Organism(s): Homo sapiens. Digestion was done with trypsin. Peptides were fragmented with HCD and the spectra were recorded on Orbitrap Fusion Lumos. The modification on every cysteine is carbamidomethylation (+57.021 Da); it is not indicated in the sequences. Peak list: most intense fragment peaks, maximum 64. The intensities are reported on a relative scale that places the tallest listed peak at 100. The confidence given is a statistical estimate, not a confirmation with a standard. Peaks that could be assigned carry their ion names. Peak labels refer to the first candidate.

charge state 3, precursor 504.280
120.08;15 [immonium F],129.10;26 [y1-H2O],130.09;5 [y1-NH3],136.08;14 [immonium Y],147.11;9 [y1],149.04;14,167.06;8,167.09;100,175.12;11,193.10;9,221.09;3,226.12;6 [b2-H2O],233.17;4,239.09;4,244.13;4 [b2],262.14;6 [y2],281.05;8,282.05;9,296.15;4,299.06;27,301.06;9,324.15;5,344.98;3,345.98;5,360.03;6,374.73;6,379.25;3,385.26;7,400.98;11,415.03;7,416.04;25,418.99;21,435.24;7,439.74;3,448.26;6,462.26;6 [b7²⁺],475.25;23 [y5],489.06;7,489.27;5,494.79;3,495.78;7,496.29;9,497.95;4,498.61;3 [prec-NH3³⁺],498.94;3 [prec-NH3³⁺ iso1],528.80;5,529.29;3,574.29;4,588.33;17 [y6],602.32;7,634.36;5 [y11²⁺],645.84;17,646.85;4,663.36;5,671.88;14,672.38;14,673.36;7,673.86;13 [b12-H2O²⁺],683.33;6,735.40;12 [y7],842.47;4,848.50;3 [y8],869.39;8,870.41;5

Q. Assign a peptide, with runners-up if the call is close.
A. DKYKQIFLGGVDK [0.99]

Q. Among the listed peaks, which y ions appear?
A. y1, y2, y5, y6, y7, y8 and y11.

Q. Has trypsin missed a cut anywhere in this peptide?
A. The count is 2, after K2 and K4.